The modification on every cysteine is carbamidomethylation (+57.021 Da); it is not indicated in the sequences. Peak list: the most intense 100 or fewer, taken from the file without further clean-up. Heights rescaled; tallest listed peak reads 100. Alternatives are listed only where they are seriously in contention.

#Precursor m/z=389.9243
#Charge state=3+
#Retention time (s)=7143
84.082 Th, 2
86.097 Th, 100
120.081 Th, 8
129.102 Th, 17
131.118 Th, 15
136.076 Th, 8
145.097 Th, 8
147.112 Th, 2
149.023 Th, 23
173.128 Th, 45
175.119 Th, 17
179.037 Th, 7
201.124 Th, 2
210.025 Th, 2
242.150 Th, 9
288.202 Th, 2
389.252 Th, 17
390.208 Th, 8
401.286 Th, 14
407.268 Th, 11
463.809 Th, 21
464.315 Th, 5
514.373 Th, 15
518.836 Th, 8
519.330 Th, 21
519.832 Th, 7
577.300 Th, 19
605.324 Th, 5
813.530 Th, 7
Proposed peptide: LQIGNKLIIR
Confidence: 0.99
Not ruled out: nothing close
Modifications: none
Formula: C53H98N16O13
Precursor error: +1.0 ppm
Share of listed intensity explained: 54%
Bonds covered: 6 of 9
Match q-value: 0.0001
Measured neutral mass: 1166.751 Da
Order taken from the database: L1-Q2, G4-K6
Ion assignments: 84.082: imm K-NH3, 86.097: imm L/I, 175.119: y(1), 242.150: b(2), 288.202: y(2), 401.286: y(3), 407.268: y(7)++, 463.809: y(8)++, 464.315: y(8)++ M+1, 514.373: y(4), 519.330: y(9)-NH3++, 519.832: y(9)-NH3++ M+1, 813.530: y(7)

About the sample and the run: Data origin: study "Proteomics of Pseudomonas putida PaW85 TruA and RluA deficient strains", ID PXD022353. The sample under study is from Pseudomonas putida KT2440. Digestion enzyme: trypsin. The instrument was LTQ Orbitrap XL.